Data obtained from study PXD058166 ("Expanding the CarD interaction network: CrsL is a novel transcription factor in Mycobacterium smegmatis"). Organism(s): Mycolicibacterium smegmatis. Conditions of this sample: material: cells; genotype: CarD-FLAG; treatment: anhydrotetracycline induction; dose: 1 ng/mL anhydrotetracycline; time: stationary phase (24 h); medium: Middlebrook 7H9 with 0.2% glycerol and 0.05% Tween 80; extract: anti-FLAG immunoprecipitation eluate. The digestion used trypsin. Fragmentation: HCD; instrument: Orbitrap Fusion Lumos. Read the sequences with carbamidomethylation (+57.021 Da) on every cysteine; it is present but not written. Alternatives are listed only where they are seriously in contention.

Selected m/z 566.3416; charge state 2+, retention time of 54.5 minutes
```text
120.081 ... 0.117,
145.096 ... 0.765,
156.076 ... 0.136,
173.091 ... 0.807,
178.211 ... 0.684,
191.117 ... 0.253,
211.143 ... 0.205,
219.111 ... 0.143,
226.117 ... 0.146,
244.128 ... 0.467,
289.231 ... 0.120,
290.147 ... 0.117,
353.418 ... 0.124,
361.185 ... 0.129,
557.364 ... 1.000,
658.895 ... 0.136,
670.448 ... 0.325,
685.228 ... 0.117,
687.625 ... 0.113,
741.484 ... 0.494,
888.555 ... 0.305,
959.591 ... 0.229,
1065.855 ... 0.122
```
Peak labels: y(5) 557.364, y(6) +I 670.448, y(7) +A 741.484, y(8) +F 888.555, y(9) +A 959.591, b(2) +TA 173.091, b(3) +A 244.128, b(3)-18 226.117, a(2) 145.096, int. AF-28 191.117, int. IP 211.143, int. AF 219.111, int. AAF 290.147, int. AAFA 361.185, immonium F 120.081
Proposed peptide: TAAFAIPILSK
Certainty: 99%
Formula: C54H90N12O14; Calculated monoisotopic mass: 1130.6699 Da; Mass error: -1.1 ppm; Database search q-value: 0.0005; Source protein: ATP-dependent RNA helicase DeaD (deaD, A0R2A4); Order not fixed by the main ion series: T1-A2, P7-K11